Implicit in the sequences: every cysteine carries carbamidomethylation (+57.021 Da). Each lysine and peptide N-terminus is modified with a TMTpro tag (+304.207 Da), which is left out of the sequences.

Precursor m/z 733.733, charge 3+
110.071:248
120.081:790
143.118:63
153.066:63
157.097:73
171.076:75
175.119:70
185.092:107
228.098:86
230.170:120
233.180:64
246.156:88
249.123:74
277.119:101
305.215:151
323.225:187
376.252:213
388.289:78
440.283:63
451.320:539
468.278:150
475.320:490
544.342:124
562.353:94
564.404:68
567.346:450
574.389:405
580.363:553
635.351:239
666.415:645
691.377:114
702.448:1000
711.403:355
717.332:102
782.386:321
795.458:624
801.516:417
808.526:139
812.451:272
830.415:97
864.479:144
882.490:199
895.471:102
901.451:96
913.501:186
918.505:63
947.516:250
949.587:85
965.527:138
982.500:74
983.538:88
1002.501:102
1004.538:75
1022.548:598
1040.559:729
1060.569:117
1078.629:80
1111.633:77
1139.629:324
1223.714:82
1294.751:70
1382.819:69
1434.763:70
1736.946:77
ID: YVVESTGVFTTMEK (confidence 99%)
Calculated monoisotopic mass: 2198.1790 Da | Intensity explained: 54% | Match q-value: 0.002
Identified fragments: y1 at 451.320; y2 at 580.363; y3 at 711.403; y4 at 812.451; y5 at 913.501; y6 at 1060.569; b1 at 468.278; b2 at 567.346; b3 at 666.415; b4 at 795.458; b5 at 882.490; b6 at 983.538; b7 at 1040.559; b8 at 1139.629; y2-H2O at 562.353; b5-H2O at 864.479; b6-H2O at 965.527; b7-H2O at 1022.548; a1 at 440.283; a8 at 1111.633; int. GV at 157.097; int. FT at 249.123; imm. F at 120.081; whole tag at 305.215

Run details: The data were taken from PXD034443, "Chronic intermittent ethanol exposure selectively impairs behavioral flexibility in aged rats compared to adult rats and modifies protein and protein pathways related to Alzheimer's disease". In terms of species, the sample is from Rattus norvegicus. The sample: material: hippocampus; time: aged (70 weeks old at start); tmt mix: ethanol gavage and water gavage rats; fraction: 6. Digestion enzyme: trypsin. These spectra were measured on Q Exactive HF.